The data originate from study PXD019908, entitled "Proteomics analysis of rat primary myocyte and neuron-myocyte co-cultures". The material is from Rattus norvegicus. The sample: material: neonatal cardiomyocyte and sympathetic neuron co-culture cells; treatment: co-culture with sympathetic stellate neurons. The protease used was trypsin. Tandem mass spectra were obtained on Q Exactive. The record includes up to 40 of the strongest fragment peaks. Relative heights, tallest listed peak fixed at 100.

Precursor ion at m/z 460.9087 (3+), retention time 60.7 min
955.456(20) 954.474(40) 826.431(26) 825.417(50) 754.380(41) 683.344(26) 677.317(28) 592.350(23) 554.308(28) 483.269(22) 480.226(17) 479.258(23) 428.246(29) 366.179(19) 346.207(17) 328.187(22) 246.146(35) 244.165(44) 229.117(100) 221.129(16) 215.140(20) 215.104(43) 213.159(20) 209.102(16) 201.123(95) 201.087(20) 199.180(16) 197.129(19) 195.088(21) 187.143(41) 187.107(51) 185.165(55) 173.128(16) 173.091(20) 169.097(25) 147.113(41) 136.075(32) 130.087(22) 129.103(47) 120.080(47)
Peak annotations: [(147.113, "y(1) +K"), (346.207, "y(3) +AQ"), (483.269, "y(4) +H"), (554.308, "y(5) +A"), (683.344, "y(6) +E"), (754.380, "y(7) +A"), (825.417, "y(8) +A"), (954.474, "y(9) +E"), (215.104, "b(2) +VD"), (328.187, "b(3) +L"), (129.103, "y(1)-H2O"), (130.087, "y(1)-NH3"), (187.107, "a(2)")]
Proposed sequence: VDLVEAAEAHAQK
Match probability: 99%
Modifications: none; Calculated monoisotopic mass: 1379.7045 Da; Precursor mass error: -0.2 ppm; Matched intensity: 35%; Bonds covered: 10 of 12; Protein: Laminin subunit alpha-5 (Lama5, F1MAN8); Position in protein: 2480-2492; Precursor neutral mass: 1379.704 Da; Residues whose order the peaks leave open: V1-D2, A11-Q12